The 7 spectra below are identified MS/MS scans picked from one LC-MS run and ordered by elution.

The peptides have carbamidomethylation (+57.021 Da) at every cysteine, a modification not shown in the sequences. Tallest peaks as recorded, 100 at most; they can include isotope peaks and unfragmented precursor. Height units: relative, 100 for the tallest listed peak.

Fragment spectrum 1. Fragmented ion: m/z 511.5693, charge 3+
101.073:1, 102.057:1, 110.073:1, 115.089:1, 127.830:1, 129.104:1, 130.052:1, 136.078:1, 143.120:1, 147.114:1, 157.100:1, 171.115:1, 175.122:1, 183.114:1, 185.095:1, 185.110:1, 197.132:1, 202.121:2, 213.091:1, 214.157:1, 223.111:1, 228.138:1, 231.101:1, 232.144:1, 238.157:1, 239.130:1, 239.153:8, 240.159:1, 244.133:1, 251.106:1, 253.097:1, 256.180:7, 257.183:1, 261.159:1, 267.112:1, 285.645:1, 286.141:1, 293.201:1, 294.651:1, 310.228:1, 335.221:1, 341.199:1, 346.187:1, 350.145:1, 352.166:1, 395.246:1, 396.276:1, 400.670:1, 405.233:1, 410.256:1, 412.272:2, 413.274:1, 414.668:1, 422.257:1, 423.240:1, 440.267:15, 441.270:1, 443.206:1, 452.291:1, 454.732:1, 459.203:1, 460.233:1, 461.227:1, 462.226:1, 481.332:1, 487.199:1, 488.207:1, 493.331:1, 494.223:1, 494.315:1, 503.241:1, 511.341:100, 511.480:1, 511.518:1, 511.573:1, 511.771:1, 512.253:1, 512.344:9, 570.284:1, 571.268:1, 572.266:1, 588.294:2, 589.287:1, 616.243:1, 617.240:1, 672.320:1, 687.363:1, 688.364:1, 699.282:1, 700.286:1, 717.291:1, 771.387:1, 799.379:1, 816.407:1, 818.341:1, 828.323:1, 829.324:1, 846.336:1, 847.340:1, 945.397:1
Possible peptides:
1. HEGYETEVQNNGR 0.99
Monoisotopic mass: 1531.6651 Da
Explained intensity: 8%
Bond coverage: 10 of 12
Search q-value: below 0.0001
Assignments: y1 175.12, y2 232.14, y3 346.19, y4 460.23, y5 588.29, y5(2+) 294.65, y6 687.36, y7 816.41, b2 267.11, b4 487.20, b5 616.24, b6 717.29, b7 846.34, b8 945.40, y4-NH3 443.21, y5-NH3 571.27, y7-NH3 799.38, b6-H2O 699.28, b6-H2O(2+) 350.15, b7-H2O 828.32, b7-H2O(2+) 414.67, a4 459.20, a7 818.34, p(3+) 511.57, Q immonium 101.07, E immonium 102.06, H immonium 110.07, Y immonium 136.08, b4 iso1 488.21, b5 iso1 617.24, y6 iso1 688.36, b6-H2O iso1 700.29, b7-H2O iso1 829.32, b7 iso1 847.34

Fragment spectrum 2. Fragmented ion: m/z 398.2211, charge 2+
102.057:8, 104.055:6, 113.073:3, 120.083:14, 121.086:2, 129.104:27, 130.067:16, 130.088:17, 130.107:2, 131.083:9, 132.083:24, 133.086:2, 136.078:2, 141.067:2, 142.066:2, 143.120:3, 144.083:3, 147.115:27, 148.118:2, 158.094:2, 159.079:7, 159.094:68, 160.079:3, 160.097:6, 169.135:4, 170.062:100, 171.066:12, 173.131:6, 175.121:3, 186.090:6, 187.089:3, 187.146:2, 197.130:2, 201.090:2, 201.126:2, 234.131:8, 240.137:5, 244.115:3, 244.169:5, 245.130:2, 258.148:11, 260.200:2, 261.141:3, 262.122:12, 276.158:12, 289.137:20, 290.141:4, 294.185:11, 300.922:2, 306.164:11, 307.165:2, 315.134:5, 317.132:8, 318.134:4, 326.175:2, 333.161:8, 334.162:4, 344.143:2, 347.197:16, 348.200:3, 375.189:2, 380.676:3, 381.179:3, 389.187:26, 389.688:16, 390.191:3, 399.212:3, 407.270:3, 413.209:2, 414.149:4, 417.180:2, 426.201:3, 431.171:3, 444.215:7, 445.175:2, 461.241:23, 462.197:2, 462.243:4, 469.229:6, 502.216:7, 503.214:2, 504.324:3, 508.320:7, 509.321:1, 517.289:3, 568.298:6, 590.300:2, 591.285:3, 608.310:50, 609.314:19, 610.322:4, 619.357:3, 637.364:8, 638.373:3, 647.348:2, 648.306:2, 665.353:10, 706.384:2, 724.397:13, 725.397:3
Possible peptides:
1. ASETLFK 0.99
Monoisotopic mass: 794.4174 Da
Explained intensity: 21%
Bond coverage: 6 of 6
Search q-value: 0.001
Assignments: y1 147.12, y2 294.19, y3 407.27, y4 508.32, y5 637.36, y6 724.40, b2 159.08, y1-H2O 129.10, y1-NH3 130.09, y5-H2O 619.36, y6-H2O 706.38, b2-H2O 141.07, a2 131.08, E immonium 102.06, F immonium 120.08, F immonium iso1 121.09, y1-H2O iso1 130.11, y1 iso1 148.12, y4 iso1 509.32, y5 iso1 638.37, y6 iso1 725.40

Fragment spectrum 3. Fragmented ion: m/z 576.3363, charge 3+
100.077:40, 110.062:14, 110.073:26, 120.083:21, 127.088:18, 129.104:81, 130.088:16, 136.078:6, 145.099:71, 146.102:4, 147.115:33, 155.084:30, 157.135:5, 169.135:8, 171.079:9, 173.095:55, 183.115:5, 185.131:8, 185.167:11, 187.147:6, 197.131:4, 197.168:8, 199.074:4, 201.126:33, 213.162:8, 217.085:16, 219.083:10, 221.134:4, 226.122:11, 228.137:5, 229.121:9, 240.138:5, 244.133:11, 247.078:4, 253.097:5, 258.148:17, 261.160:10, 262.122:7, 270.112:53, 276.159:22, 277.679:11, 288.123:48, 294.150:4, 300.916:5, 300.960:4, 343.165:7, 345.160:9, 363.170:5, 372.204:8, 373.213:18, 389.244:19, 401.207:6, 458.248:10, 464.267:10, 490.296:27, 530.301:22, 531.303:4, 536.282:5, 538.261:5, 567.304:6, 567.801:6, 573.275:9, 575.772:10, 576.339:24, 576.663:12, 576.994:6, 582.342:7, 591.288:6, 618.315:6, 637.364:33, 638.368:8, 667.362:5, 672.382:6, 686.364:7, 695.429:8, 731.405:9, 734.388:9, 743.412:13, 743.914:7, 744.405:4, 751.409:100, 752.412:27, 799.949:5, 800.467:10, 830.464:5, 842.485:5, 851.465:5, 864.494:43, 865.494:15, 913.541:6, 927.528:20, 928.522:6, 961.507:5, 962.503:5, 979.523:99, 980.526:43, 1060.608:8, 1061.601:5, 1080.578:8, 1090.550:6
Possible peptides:
1. KIALMDKPVIDEINK 0.90
Monoisotopic mass: 1725.9699 Da
Explained intensity: 18%
Bond coverage: 9 of 14
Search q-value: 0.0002
Assignments: y1 147.12, y2 261.16, y5 618.32, y6 731.41, y7 830.46, y8 927.53, y8(2+) 464.27, y13(2+) 743.41, y14(2+) 799.95, b6 672.38, y1-H2O 129.10, y1-NH3 130.09, y2-NH3 244.13, b9-NH3(2+) 490.30, p(3+) 576.34, y13(2+) iso1 743.91
Probable second peptide in the scan: ATDINFTIEK (2+, m/z 576.31): b2 173.10, y2 276.16, b3 288.12, y3 389.24, b4 401.21, y5 637.36, y6 751.41, y7 864.49, y8 979.52

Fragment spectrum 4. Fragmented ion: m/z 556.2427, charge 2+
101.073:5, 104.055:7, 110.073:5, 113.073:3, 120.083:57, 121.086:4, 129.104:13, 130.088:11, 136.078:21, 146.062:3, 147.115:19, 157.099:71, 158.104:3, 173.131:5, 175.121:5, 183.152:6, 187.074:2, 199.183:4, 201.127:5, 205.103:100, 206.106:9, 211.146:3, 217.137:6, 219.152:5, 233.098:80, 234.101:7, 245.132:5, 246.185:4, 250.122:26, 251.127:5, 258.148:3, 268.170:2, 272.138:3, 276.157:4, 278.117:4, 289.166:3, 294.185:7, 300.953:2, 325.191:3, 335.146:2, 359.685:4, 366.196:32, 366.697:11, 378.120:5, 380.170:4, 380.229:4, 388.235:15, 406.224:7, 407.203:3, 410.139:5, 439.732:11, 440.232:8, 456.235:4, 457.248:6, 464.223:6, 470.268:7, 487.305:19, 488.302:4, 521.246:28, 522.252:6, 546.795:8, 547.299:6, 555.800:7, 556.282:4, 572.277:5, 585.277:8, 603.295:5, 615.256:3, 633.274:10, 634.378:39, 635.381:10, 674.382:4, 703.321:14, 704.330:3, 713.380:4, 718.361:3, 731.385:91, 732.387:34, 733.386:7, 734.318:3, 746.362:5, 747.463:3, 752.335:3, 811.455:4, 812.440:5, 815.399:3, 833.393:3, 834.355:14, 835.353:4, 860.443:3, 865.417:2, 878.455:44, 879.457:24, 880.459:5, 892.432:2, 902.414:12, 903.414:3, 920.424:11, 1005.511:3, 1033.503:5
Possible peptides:
1. NYMMDYFK 0.99
Monoisotopic mass: 1110.4514 Da
Explained intensity: 19%
Bond coverage: 6 of 7
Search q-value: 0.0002
Assignments: y1 147.12, y2 294.19, y3 457.25, y4 572.28, y5 703.32, y6 834.36, b2 278.12, y1-H2O 129.10, y1-NH3 130.09, a2 250.12, M immonium 104.06, F immonium 120.08, Y immonium 136.08, F immonium iso1 121.09, a2 iso1 251.13, y5 iso1 704.33, y6 iso1 835.35
Probable second peptide in the scan: MREESISSIFVVNR (3+, m/z 556.30): y1 175.12, y2 289.17, y3 388.24, y4 487.31, b5 633.27, y5 634.38, b6 746.36, y6 747.46, b7 833.39, b8 920.42

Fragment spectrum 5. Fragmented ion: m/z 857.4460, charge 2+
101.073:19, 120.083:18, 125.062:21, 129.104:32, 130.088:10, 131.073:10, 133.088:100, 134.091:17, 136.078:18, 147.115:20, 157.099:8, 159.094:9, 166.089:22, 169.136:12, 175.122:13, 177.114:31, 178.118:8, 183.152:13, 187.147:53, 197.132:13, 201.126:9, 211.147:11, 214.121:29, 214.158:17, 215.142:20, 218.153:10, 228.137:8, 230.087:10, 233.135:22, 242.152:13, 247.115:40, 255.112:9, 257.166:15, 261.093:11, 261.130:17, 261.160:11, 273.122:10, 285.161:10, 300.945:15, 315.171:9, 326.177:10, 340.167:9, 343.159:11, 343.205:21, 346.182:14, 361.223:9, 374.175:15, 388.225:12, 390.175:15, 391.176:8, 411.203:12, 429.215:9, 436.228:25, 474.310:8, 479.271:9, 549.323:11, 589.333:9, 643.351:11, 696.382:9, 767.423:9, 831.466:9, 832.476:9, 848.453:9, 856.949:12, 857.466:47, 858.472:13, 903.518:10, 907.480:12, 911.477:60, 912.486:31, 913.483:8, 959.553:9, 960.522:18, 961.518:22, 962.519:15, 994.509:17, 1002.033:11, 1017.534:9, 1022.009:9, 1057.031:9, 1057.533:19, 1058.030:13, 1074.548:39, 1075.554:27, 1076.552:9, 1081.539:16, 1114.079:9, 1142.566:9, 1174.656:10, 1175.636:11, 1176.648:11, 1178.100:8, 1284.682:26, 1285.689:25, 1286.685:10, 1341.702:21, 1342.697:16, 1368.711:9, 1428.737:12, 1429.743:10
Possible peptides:
1. VGGASGPLYGSAFISMAK selected as M+1 0.90
Monoisotopic mass: 1711.8603 Da
Explained intensity: 34%
Bond coverage: 12 of 17
Assignments: y1 147.12, y2 218.15, y4 436.23, y6 696.38, y7 767.42, y9 911.48, y10 1074.55, y12 1284.68, y13 1341.70, y14 1428.74, b2 157.10, b3 214.12, b4 285.16, b6 429.22, y1-NH3 130.09, y2-NH3 201.13, b6-H2O 411.20, a2 129.10, a4 257.17, p(2+) 856.95, int. GGAS 273.12, F immonium 120.08, Y immonium 136.08, y9 iso1 912.49, y9 iso2 913.48, y10 iso1 1075.55, y10 iso2 1076.55, y12 iso1 1285.69, y12 iso2 1286.69, y13 iso1 1342.70, y14 iso1 1429.74
Probable second peptide in the scan: M(ox)LEM(ox)TIEELDLSVR (2+, m/z 855.93): y1 175.12, b2 261.13, y3 361.22, b3 390.18, y4 474.31, y7 831.47

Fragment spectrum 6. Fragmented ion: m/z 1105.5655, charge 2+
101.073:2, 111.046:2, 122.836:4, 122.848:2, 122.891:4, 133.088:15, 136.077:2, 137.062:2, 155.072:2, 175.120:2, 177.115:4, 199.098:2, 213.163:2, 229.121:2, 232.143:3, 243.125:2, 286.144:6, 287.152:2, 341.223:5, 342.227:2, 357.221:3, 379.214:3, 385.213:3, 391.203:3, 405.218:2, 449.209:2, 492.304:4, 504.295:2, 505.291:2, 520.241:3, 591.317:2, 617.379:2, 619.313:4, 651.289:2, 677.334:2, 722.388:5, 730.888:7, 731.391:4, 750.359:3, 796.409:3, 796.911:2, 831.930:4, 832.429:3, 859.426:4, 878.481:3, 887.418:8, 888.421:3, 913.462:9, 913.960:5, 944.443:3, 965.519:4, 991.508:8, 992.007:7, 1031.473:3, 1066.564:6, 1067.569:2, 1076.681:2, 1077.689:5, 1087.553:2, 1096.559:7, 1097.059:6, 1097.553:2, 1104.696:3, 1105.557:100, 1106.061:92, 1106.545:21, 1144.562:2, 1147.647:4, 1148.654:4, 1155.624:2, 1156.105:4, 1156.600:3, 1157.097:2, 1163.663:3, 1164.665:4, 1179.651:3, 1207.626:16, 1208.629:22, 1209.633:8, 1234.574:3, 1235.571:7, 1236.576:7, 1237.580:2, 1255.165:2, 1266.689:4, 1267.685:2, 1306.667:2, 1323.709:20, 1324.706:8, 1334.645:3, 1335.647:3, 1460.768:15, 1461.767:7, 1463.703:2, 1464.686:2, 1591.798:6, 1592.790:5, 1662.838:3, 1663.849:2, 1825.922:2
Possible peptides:
1. VEGVYAMHGSLTSGVTELFGR 0.99
Monoisotopic mass: 2209.0838 Da
Explained intensity: 68%
Bond coverage: 17 of 20
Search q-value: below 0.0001
Assignments: y1 175.12, y2 232.14, y3 379.21, y4 492.30, y6 722.39, y8 878.48, y9 965.52, y10 1066.56, y11 1179.65, y12 1266.69, y13 1323.71, y14 1460.77, y14(2+) 730.89, y15 1591.80, y15(2+) 796.41, y16 1662.84, y16(2+) 831.93, y17 1825.92, y17(2+) 913.46, y19(2+) 991.51, b2 229.12, b3 286.14, b4 385.21, b6 619.31, b7 750.36, b8 887.42, b9 944.44, b10 1031.47, b11 1144.56, y13-NH3 1306.67, a4 357.22, a6 591.32, a8 859.43, p-H2O(2+) 1096.56, p(2+) 1105.56, int. GVYA 391.20, int. EGVY 449.21, Y immonium 136.08, y14(2+) iso1 731.39, y15(2+) iso1 796.91, y16(2+) iso1 832.43, b8 iso1 888.42, y17(2+) iso1 913.96, y19(2+) iso1 992.01, y10 iso1 1067.57, p-H2O(2+) iso1 1097.06, p-H2O(2+) iso2 1097.55, p(2+) iso1 1106.06, y12 iso1 1267.69, y13 iso1 1324.71, y14 iso1 1461.77, y15 iso1 1592.79, y16 iso1 1663.85

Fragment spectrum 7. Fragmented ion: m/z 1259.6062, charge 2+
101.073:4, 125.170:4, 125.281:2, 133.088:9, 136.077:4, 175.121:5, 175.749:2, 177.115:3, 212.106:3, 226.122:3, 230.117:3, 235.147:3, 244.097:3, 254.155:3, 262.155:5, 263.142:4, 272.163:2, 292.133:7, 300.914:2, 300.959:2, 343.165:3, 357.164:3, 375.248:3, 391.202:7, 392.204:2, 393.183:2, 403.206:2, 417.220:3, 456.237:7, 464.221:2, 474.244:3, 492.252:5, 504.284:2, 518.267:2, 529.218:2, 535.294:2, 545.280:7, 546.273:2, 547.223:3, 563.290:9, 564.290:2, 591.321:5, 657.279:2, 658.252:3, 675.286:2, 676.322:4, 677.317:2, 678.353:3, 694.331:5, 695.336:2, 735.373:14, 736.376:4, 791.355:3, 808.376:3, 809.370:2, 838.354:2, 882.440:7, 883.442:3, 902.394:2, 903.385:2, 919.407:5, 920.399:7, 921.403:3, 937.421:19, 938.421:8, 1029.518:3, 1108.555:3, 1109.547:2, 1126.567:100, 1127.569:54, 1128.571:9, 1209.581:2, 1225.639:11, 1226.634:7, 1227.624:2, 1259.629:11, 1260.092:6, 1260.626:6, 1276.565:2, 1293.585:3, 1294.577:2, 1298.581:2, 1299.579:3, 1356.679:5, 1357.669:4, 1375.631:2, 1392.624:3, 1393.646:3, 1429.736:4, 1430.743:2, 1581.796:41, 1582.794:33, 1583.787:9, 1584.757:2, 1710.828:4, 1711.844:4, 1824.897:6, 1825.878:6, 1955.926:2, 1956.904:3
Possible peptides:
1. VYQTAMNEPQMVPFFGSSELSR 0.99
Monoisotopic mass: 2517.1668 Da
Explained intensity: 79%
Bond coverage: 18 of 21
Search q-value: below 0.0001
Assignments: y1 175.12, y2 262.16, y4 504.28, y5 591.32, y6 678.35, y7 735.37, y8 882.44, y9 1029.52, y10 1126.57, y11 1225.64, y12 1356.68, y14 1581.80, y15 1710.83, y16 1824.90, y17 1955.93, b2 263.14, b3 391.20, b4 492.25, b5 563.29, b6 694.33, b7 808.38, b8 937.42, b11 1293.59, y10-H2O 1108.56, b4-H2O 474.24, b5-H2O 545.28, b6-H2O 676.32, b7-NH3 791.36, b8-H2O 919.41, b8-NH3 920.40, b12-NH3 1375.63, a2 235.15, a5 535.29, int. QT-H2O 212.11, int. PQ 226.12, int. QT 230.12, int. NE 244.10, int. YQ 292.13, int. PQM 357.16, int. PFF 392.20, int. YQT 393.18, int. PQMV 456.24, int. YQTA 464.22, Q immonium 101.07, Y immonium 136.08, b5 iso1 564.29, b6 iso1 695.34, y7 iso1 736.38, y8 iso1 883.44, b8-NH3 iso1 921.40, b8 iso1 938.42, y10 iso1 1127.57, y10 iso2 1128.57, y11 iso1 1226.63, b11 iso1 1294.58, y14 iso1 1582.79, y14 iso2 1583.79, y15 iso1 1711.84

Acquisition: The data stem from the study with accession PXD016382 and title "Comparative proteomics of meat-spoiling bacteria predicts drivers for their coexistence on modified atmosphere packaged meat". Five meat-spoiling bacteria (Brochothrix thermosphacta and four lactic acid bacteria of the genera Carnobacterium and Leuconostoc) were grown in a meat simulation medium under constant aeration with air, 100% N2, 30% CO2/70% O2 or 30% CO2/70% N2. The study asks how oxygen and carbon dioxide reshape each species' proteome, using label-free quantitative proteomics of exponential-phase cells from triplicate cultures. Experimental condition: material: bacterial cells; medium: meat simulation medium; time: exponential growth phase. The digestion used trypsin. Fragmentation: HCD; instrument: Q Exactive HF-X.